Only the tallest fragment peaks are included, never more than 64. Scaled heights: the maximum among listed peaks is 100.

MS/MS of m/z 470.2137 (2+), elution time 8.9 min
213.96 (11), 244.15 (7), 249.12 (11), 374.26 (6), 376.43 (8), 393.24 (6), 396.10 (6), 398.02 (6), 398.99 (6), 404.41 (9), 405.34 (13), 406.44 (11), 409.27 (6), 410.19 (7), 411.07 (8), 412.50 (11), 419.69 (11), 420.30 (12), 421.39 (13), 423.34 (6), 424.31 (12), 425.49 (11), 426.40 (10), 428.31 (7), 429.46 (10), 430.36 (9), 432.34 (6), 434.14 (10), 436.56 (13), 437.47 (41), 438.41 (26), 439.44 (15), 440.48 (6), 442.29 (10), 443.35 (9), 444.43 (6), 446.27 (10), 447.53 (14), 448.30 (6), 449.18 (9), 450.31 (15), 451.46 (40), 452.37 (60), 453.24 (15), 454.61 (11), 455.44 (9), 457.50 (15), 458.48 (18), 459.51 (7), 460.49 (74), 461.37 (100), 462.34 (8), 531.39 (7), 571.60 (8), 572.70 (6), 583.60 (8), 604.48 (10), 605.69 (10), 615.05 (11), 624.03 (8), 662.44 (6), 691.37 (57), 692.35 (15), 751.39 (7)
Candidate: TM(+15.99)STEQAR
Confidence: good, 95%
PTMs: oxidation on M2; Formula: C35H62N12O16S; Calculated mass: 938.4127 Da; Organism: Homo sapiens; Neutral mass: 938.413 Da; Residues whose order the peaks leave open: T4-E5, Q6-R8
Peak assignments: 249.12 [b2+]; 374.26 [y3+]; 409.27 [a4+]; 419.69 [y7++]; 461.37 [precursor-H2O++]; 604.48 [y5+]; 691.37 [y6+]; 692.35 [y6+ isotope]

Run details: Source organism: Homo sapiens. The sample was digested using trypsin. Instrument and fragmentation method: LTQ Orbitrap Velos, CID. The fragment scans are low resolution (about ±0.5 m/z).